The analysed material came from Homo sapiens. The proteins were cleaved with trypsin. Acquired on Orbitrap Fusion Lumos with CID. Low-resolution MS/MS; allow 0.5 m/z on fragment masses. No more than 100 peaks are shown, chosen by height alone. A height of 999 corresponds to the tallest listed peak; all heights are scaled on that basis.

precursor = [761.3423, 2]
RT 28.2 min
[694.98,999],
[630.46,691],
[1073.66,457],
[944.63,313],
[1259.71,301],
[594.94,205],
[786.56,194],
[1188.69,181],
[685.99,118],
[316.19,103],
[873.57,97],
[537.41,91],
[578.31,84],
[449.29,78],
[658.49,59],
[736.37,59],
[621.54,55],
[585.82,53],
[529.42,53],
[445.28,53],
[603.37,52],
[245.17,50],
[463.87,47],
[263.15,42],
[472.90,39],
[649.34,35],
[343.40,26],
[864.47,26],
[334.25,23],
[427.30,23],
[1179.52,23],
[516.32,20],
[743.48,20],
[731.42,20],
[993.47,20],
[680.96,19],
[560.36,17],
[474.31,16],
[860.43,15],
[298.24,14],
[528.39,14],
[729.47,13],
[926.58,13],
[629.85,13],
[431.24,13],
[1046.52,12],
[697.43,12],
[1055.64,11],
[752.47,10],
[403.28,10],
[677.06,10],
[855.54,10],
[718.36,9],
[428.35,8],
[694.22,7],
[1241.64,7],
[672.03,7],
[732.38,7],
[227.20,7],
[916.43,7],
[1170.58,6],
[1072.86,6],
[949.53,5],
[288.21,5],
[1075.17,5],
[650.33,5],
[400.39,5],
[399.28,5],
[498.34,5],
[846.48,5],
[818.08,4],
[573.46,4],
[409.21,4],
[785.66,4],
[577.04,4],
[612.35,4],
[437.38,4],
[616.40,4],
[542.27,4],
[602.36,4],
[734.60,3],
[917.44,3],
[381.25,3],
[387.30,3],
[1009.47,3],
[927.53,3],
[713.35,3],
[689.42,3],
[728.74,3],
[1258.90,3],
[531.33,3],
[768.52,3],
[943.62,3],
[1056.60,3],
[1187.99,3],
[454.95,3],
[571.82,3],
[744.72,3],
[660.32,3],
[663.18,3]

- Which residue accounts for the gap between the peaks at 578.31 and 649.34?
  They sit 71.03 apart, and that matches alanine (A) (residue mass 71.04).

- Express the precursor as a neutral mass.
  The calculation (m/z − 1.00728) × 2 returns 1520.670 Da.

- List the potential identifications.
  (tmt)-IGEEQSAEDAED (very high)

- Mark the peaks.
  245.17 [y2-H2O], 263.15 [y2], 316.19 [y3-H2O], 334.25 [y3], 343.40 [b1], 449.29 [y4], 529.42 [b3], 578.31 [y5], 630.46 [a4], 649.34 [y6], 650.33 [y6 isotope], 658.49 [b4], 736.37 [y7], 786.56 [b5], 864.47 [y8], 873.57 [b6], 944.63 [b7], 1073.66 [b8], 1179.52 [y11], 1188.69 [b9], 1259.71 [b10]

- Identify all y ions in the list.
  y2, y3, y4, y5, y6, y7, y8 and y11.

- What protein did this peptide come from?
  Histone-binding protein RBBP7 (RBBP7, Q16576), residues 349 to 360.

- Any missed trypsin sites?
  It has none.